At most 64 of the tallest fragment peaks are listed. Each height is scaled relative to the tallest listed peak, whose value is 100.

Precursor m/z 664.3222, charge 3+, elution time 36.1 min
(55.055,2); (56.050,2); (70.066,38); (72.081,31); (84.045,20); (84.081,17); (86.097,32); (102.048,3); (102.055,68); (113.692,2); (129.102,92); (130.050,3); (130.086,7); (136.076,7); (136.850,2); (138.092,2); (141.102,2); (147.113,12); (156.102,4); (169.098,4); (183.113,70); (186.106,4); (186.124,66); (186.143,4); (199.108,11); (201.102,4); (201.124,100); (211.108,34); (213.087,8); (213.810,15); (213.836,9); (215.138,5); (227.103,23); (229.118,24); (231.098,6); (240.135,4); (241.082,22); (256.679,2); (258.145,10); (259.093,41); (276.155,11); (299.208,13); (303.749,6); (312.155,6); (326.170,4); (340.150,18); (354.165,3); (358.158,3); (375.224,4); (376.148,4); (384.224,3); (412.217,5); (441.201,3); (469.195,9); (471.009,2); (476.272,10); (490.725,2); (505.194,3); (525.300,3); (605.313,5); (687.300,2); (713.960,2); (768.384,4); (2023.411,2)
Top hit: EVEEIGKPEPDYETVEK, very strong, 99%
Theoretical neutral mass: 1989.9419 Da
Precursor mass error: +1.4 ppm
Share of listed intensity explained: 81%
Backbone bonds with an ion: 8 of 16
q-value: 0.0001
Order not shown by the fragments: E1-V2, E4-D11
Peak annotations: 70.066 (immonium P) | 72.081 (immonium V) | 84.045 (immonium E-H2O) | 84.081 (immonium K-NH3) | 86.097 (immonium L/I) | 102.055 (a1) | 129.102 (y1-H2O) | 130.086 (y1-NH3) | 136.076 (immonium Y) | 147.113 (y1) | 186.124 (internal-GK) | 199.108 (internal-PE-CO) | 201.124 (a2) | 211.108 (b2-H2O) | 213.087 (internal-PD) | 227.103 (internal-PE) | 229.118 (b2) | 231.098 (internal-ET) | 241.082 (internal-EE-H2O) | 258.145 (y2-H2O) | 259.093 (internal-EE) | 276.155 (y2) | 299.208 (internal-IGK) | 340.150 (b3-H2O) | 358.158 (b3) | 375.224 (y3) | 376.148 (internal-PDY) | 412.217 (internal-GKPE) | 469.195 (b4-H2O) | 476.272 (y4) | 505.194 (internal-EPDY) | 605.313 (y5) | 768.384 (y6)

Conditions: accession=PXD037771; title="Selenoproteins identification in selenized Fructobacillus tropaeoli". The sample was obtained from Fructobacillus tropaeoli. The study examines how the lactic acid bacterium Fructobacillus tropaeoli CRL 2034 makes selenoproteins. Cells were grown with 0 or 5 ppm selenium, and their cell-free extracts were separated by size-exclusion chromatography with selenium detection by ICP-MS. The main selenium peak was then digested and analysed by shotgun proteomics. Experimental condition: strain: CRL 2034; material: cell-free extract; medium: MRSf; time: 24 h growth; extract: size-exclusion chromatography selenium peak fraction, trypsin digest. The digesting enzyme was trypsin. Setup: Q Exactive HF, HCD.